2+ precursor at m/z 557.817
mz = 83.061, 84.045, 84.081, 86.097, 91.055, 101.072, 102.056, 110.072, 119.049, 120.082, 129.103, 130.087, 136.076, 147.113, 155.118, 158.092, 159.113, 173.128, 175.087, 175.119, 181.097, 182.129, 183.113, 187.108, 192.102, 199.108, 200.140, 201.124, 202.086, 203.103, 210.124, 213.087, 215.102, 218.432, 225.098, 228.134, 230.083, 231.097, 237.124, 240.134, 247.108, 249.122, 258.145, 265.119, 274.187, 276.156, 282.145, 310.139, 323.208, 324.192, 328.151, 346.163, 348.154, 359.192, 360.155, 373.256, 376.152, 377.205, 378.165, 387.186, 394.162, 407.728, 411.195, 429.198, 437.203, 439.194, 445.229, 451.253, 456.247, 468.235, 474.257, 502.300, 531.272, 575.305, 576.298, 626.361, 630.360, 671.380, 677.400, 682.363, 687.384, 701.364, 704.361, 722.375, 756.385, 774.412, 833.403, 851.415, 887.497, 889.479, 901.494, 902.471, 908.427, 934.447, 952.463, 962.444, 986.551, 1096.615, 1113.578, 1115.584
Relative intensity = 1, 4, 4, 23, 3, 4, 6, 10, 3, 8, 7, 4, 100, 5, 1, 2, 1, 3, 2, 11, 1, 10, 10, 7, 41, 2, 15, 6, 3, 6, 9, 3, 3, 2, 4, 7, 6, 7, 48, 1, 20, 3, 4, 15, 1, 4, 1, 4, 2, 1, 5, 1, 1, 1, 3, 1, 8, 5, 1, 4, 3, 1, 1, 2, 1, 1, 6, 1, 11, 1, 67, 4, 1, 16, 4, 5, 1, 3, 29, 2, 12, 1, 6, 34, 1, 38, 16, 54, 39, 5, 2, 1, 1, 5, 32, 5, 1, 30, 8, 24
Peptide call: QVISGQEVVR
Match confidence: confident
Mods: none
Intensity explained: 19%
Backbone bonds with an ion: 9 of 9
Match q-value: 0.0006
Protein's organism: Homo sapiens
Labelled peaks: {"84.045": "immonium E-H2O", "86.097": "immonium L/I", "101.072": "a1", "102.056": "immonium E", "158.092": "y1-NH3", "175.119": "y1", "200.140": "a2", "210.124": "b2-H2O", "228.134": "b2", "274.187": "y2", "323.208": "b3-H2O", "324.192": "b3-NH3", "373.256": "y3", "502.300": "y4", "630.360": "y5", "687.384": "y6", "774.412": "y7", "887.497": "y8", "986.551": "y9"}
Likely also present: YTEFTPTEK [z=2] - y1 147.113, b2 265.119, y2 276.156, y3 377.205, b3 394.162, y4 474.257, y5 575.305, y6 722.375, y7 851.415, y8 952.463

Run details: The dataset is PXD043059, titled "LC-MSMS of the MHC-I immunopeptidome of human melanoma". The sample analysed here came from Homo sapiens. Experimental condition: extract: MHC class I immunoprecipitated peptides. No protease was added before measurement. Instrument = orbitrap.